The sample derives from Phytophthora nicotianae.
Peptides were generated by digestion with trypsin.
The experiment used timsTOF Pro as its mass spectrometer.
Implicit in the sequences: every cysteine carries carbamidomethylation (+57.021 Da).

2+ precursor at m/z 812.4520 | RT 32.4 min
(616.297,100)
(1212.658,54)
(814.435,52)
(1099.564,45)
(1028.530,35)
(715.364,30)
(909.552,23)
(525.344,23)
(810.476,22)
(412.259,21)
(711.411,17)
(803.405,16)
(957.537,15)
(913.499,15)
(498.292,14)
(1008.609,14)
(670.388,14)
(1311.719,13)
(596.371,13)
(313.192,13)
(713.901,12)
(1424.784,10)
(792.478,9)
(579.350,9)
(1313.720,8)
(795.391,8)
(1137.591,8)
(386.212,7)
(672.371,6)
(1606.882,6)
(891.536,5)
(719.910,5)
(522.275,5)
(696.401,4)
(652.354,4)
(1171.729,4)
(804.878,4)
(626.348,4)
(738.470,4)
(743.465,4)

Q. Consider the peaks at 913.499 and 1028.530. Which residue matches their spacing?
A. With a residue mass of 115.027, aspartate (D) matches the gap of 115.031.

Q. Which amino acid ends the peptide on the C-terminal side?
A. That is lysine (K).

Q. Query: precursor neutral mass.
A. 1622.889 Da, obtained as 2 × (m/z − 1.00728).

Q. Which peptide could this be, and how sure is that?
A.
1. AQLVLADVVVPNEEK (0.99)

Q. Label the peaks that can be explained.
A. y5 616.297; y11 1212.658; y7 814.435; y10 1099.564; y9 1028.530; y6 715.364; b9 909.552; b5 525.344; b8 810.476; b4 412.259; b7 711.411; y8 913.499; b10 1008.609; y12 1311.719; b6 596.371; b3 313.192; y13 1424.784; b6-NH3 579.350; b9-H2O 891.536